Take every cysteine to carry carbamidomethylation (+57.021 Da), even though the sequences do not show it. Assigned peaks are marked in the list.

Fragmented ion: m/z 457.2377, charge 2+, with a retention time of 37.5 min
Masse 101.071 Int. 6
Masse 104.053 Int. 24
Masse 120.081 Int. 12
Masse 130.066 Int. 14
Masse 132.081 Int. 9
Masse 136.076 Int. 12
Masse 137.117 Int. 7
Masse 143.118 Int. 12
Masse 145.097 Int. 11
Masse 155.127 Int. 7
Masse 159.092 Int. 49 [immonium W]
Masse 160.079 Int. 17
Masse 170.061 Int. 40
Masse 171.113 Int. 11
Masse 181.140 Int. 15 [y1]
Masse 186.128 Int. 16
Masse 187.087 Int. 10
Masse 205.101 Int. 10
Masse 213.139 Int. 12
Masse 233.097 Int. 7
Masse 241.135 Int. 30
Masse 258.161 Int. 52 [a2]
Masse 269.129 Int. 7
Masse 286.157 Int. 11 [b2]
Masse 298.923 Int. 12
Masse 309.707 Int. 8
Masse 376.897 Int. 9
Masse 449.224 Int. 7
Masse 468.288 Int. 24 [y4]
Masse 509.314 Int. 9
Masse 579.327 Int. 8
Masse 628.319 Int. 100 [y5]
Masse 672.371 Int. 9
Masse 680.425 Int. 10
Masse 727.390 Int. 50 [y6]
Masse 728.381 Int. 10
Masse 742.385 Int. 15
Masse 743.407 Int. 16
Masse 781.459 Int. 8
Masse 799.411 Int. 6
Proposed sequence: WVCSSLR(+6) [0.99]
Modified residues: a heavy SILAC label on R7
Chemical formula: C33[13C]6H62N12O11S
Error: +2.8 ppm
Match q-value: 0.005
Source protein: Fatty acid synthase (FASN, P49327)
Residues: 1546-1552
Taxon: Homo sapiens
Order not fixed by the main ion series: S4-L6

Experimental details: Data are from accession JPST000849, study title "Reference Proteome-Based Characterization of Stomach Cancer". Source organism: Homo sapiens. Enzyme: trypsin. Fragmentation by HCD; spectra measured on Q Exactive.